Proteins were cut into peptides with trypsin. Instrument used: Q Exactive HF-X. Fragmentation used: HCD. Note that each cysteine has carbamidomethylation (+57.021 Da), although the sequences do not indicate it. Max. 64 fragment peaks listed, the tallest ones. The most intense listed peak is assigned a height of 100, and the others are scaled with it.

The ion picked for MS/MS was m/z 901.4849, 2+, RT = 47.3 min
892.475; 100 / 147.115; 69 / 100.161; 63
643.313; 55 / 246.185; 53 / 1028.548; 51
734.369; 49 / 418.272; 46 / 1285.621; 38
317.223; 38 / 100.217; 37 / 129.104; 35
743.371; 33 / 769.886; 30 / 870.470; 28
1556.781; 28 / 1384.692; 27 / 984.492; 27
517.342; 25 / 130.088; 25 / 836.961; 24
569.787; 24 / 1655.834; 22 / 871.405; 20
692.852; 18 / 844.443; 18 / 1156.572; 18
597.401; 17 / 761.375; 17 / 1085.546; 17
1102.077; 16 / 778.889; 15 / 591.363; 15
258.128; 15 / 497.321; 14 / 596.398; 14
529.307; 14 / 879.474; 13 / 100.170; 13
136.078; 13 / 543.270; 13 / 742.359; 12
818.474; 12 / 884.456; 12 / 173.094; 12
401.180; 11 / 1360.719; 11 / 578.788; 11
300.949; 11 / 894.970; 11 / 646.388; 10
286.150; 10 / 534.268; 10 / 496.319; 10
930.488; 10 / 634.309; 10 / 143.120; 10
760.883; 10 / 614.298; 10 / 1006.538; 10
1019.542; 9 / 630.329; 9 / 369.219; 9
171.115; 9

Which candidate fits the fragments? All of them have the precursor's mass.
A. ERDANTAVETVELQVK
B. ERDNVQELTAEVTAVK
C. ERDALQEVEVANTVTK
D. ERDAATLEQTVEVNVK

B (ERDNVQELTAEVTAVK).

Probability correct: 0.99
Annotation: 147.12 [y1], 246.19 [y2], 317.22 [y3], 418.27 [y4], 517.34 [y5], 646.39 [y6], 818.47 [y8], 836.96 [y15++], 286.15 [b2], 401.18 [b3], 614.30 [b5], 742.36 [b6], 871.41 [b7], 984.49 [b8], 1085.55 [b9], 543.27 [b9++], 1156.57 [b10], 578.79 [b10++], 1285.62 [b11], 643.31 [b11++], 1384.69 [b12], 692.85 [b12++], 743.37 [b13++], 1556.78 [b14], 778.89 [b14++], 1655.83 [b15], 129.10 [y1-H2O], 130.09 [y1-NH3], 534.27 [b9-H2O++], 569.79 [b10-H2O++], 634.31 [b11-H2O++], 734.37 [b13-H2O++], 769.89 [b14-H2O++], 892.48 [prec-H2O++], 143.12 [internal AV-CO], 171.12 [internal AV], 173.09 [internal TA]